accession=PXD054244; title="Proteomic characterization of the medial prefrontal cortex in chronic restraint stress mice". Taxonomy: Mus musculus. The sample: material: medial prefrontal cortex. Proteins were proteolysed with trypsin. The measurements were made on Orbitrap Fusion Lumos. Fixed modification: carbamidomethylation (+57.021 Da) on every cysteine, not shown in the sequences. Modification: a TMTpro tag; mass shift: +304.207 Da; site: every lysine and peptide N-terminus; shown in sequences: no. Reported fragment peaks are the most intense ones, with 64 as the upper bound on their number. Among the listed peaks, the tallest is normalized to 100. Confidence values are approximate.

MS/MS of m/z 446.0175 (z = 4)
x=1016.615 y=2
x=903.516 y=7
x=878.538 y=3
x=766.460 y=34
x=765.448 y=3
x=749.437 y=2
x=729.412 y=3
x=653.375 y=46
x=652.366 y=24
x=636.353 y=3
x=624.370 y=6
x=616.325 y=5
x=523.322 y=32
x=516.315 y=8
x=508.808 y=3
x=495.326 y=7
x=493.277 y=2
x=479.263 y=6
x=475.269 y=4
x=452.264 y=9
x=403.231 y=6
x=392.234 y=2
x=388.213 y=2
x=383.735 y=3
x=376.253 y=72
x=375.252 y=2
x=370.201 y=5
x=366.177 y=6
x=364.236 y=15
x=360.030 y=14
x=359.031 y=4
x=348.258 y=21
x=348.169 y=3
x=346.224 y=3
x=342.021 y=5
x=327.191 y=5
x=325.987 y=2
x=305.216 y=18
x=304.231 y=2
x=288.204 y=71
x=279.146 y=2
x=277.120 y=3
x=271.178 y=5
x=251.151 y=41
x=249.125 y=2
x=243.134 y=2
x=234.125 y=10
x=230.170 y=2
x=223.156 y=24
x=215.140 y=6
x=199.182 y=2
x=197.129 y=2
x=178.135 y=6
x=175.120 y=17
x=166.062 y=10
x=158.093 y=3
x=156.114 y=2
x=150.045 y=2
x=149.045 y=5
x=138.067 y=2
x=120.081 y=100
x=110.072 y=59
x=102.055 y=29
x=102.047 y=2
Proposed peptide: AFEILHLHLDLR, probability 99%
Modified residues: only the fixed ones
Formula: C77[13C]7H134N20[15N]2O20
Calculated mass: 1780.0320 Da
Cleavages seen: 11 of 11
Source protein: Aminopeptidase B (Rnpep, Q8VCT3)
Residues: 33-44
Taxon: Mus musculus
Measured neutral mass: 1780.041 Da
Labelled peaks:
y_1 175.120
y_2 288.204
y_3 403.231
y_4 516.315
y_5 653.375
y_5^2 327.191
y_6 766.460
y_6^2 383.735
y_7 903.516
y_7^2 452.264
y_8 1016.615
y_8^2 508.808
b_1 376.253
b_2 523.322
b_3 652.366
b_4 765.448
b_5 878.538
y_1-NH3 158.093
y_2-NH3 271.178
y_5-NH3 636.353
y_6-NH3 749.437
a_1 348.258
a_2 495.326
a_3 624.370
int. EI-CO 215.140
int. LH-CO 223.156
int. EI 243.134
int. FE-CO 249.125
int. LH 251.151
int. FE 277.120
int. ILH 364.236
int. HLD 366.177
int. HLH 388.213
int. LHLD 479.263
int. EILH 493.277
imm. E 102.055
imm. H 110.072
imm. F 120.081
whole tag 305.216